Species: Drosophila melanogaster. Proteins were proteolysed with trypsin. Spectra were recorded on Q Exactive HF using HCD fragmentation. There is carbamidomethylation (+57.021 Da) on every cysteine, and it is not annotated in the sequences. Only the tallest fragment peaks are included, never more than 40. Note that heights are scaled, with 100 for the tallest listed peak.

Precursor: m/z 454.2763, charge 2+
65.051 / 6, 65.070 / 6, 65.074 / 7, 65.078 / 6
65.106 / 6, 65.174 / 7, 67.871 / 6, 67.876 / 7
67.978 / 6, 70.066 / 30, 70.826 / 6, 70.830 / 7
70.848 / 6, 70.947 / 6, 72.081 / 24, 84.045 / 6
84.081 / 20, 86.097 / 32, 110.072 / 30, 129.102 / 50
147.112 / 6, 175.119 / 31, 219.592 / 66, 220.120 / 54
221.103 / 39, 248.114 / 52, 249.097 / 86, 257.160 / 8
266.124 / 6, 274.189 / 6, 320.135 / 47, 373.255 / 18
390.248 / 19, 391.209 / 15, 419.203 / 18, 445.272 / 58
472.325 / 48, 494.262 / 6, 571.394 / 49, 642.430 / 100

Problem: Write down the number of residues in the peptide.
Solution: The peptide has 8 residues.

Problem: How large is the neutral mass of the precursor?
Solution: 906.538 Da, the result of (m/z minus 1.00728) times 2.

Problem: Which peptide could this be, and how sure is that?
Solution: QHAVVVVR
Estimated confidence: 0.99

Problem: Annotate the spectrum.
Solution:
72.081 imm. V
84.045 imm. Q-NH3
110.072 imm. H
175.119 y1
248.114 b2-H2O
249.097 b2-NH3
257.160 y2-NH3
266.124 b2
274.189 y2
320.135 b3-NH3
373.255 y3
390.248 y7(2+)
419.203 b4-NH3
445.272 precursor-H2O(2+)
472.325 y4
571.394 y5
642.430 y6